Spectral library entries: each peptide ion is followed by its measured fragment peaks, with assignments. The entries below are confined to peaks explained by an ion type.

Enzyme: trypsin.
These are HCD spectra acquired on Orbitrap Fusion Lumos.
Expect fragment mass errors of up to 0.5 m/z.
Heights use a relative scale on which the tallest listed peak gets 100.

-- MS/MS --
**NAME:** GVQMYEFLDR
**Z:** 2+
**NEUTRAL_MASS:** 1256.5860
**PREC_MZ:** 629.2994
Peak m/z | I | assignment
157.15 | 13.4 | b2
175.12 | 20.5 | y1
257.19 | 2.8 | a3
273.09 | 5.1 | y2-NH3
285.19 | 40.1 | b3
290.18 | 9.5 | y2
385.22 | 2.9 | y3-H2O
399.18 | 3.3 | b4-NH3
403.20 | 15.4 | y3
416.20 | 3.8 | b4
533.35 | 4.5 | y4-NH3
542.44 | 77.8 | y8-H2O^2+
550.37 | 42.5 | y4
620.46 | 9.4 | p-H2O^2+
661.39 | 9.0 | y5-H2O
679.39 | 52.3 | y5
680.36 | 13.2 | y5 iso1
842.46 | 100.0 | y6
843.44 | 39.4 | y6 iso1
973.48 | 100.0 | y7
974.50 | 41.5 | y7 iso1
1084.53 | 28.1 | y8-NH3
1085.49 | 11.7 | y8-NH3 iso1
1101.57 | 33.3 | y8
1102.61 | 17.5 | y8 iso1
Reliability: confident

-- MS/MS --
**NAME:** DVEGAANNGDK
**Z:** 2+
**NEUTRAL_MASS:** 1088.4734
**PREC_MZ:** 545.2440
Peak m/z | I | assignment
187.09 | 100.0 | a2
215.09 | 33.6 | b2
319.16 | 6.8 | y3
344.17 | 5.5 | b3
401.21 | 4.3 | b4
416.20 | 6.1 | y4-NH3
433.24 | 13.2 | y4
472.21 | 3.4 | b5
530.25 | 6.4 | y5-NH3
547.28 | 19.0 | y5
601.24 | 3.6 | y6-NH3
618.29 | 25.4 | y6
689.36 | 16.0 | y7
690.34 | 7.3 | y7 iso1
729.31 | 5.8 | y8-NH3
746.40 | 66.6 | y8
747.38 | 34.8 | y8 iso1
857.37 | 14.8 | y9-H2O
875.45 | 66.1 | y9
876.42 | 44.3 | y9 iso1
Reliability: confident

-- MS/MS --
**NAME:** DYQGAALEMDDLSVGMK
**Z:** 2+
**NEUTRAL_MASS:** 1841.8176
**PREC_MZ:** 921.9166
Peak m/z | I | assignment
251.12 | 60.7 | a2
279.14 | 26.9 | b2
335.21 | 33.0 | y3
389.12 | 15.2 | b3-H2O
407.25 | 23.0 | b3
432.95 | 21.4 | y8^2+
434.28 | 34.7 | y4
447.21 | 14.2 | b4-NH3
464.27 | 31.3 | b4
518.27 | 19.9 | b5-NH3
521.27 | 44.7 | y5
535.30 | 16.3 | b5
606.28 | 31.6 | b6
634.36 | 28.9 | y6
749.51 | 26.8 | y7
864.44 | 31.8 | y8
865.45 | 13.7 | y8 iso1
995.51 | 54.5 | y9
996.35 | 22.9 | y9 iso1
1106.58 | 14.6 | y10-H2O
1124.56 | 78.9 | y10
1125.62 | 24.8 | y10 iso1
1237.65 | 100.0 | y11
1238.63 | 41.4 | y11 iso1
1308.69 | 69.3 | y12
1309.73 | 49.4 | y12 iso1
1379.67 | 28.5 | y13
1436.82 | 68.6 | y14
1437.80 | 37.6 | y14 iso1
Reliability: confident

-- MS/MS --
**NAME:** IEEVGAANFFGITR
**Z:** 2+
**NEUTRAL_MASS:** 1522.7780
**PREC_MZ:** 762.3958
Peak m/z | I | assignment
175.11 | 4.1 | y1
215.18 | 20.5 | a2
243.14 | 36.0 | b2
276.21 | 5.9 | y2
372.23 | 35.0 | b3
373.27 | 8.2 | b3 iso1
443.32 | 7.0 | a4
446.31 | 8.7 | y4
471.23 | 3.7 | b4
581.48 | 3.7 | b6-H2O
593.35 | 15.1 | y5
740.50 | 15.4 | y6
741.42 | 4.8 | y6 iso1
753.59 | 4.7 | p-H2O^2+
854.53 | 26.6 | y7
855.50 | 11.7 | y7 iso1
925.56 | 34.7 | y8
926.58 | 12.6 | y8 iso1
996.57 | 20.2 | y9
997.54 | 10.9 | y9 iso1
1036.54 | 5.5 | y10-NH3
1053.63 | 100.0 | y10
1054.62 | 43.9 | y10 iso1
1152.67 | 30.2 | y11
1153.62 | 15.7 | y11 iso1
1264.65 | 3.9 | y12-NH3
1281.73 | 26.9 | y12
1282.70 | 12.9 | y12 iso1
1410.73 | 3.7 | y13
1411.72 | 4.0 | y13 iso1
Reliability: confident

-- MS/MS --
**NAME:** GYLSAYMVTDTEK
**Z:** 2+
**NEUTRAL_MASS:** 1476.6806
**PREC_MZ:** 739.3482
Peak m/z | I | assignment
193.15 | 42.6 | a2
221.06 | 26.2 | b2
276.11 | 8.2 | y2
334.16 | 14.2 | b3
359.14 | 5.3 | y3-H2O
377.22 | 12.1 | y3
403.45 | 10.0 | y7-H2O^2+
492.32 | 13.1 | y4 or b5
575.26 | 4.7 | y5-H2O
593.29 | 39.6 | y5
594.29 | 8.1 | y5 iso1
692.36 | 39.7 | y6
693.30 | 13.9 | y6 iso1
805.33 | 6.2 | y7-H2O
823.46 | 43.0 | y7
824.38 | 17.5 | y7 iso1
986.45 | 52.8 | y8
987.58 | 34.4 | y8 iso1
1057.50 | 55.6 | y9
1058.62 | 21.5 | y9 iso1
1144.56 | 100.0 | y10
1145.58 | 51.5 | y10 iso1
1257.64 | 18.6 | y11
1258.72 | 7.8 | y11 iso1
Reliability: confident

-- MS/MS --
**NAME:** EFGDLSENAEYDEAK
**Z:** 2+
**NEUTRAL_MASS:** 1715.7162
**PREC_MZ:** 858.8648
Peak m/z | I | assignment
201.10 | 9.3 | y2-NH3
218.22 | 16.3 | y2
249.14 | 52.7 | a2
259.13 | 36.8 | b2-H2O
277.16 | 8.0 | b2
316.15 | 15.8 | b3-H2O
329.22 | 12.9 | y3-H2O
347.21 | 13.1 | y3
431.23 | 60.0 | b4-H2O
432.24 | 13.9 | b4-H2O iso1
444.24 | 5.8 | y4-H2O
449.23 | 13.2 | b4
462.28 | 30.1 | y4
463.23 | 6.1 | y4 iso1
534.34 | 6.9 | a5
544.30 | 6.7 | b5-H2O
625.38 | 45.5 | y5
626.32 | 16.1 | y5 iso1
631.39 | 8.8 | b6-H2O
736.39 | 5.9 | y6-H2O
754.41 | 25.9 | y6
755.38 | 12.6 | y6 iso1
825.39 | 31.2 | y7
826.45 | 12.8 | y7 iso1
922.44 | 9.3 | y8-NH3
939.47 | 45.6 | y8
940.44 | 23.4 | y8 iso1
1050.47 | 8.2 | y9-H2O
1051.49 | 9.9 | y9-NH3
1068.52 | 39.1 | y9
1069.50 | 28.5 | y9 iso1
1137.53 | 7.8 | y10-H2O
1138.54 | 11.8 | y10-NH3
1155.58 | 100.0 | y10
1156.56 | 63.7 | y10 iso1
1268.65 | 30.4 | y11
1269.62 | 17.6 | y11 iso1
1383.62 | 8.9 | y12
1384.64 | 7.5 | y12 iso1
1440.69 | 32.2 | y13
1441.65 | 25.3 | y13 iso1
Reliability: confident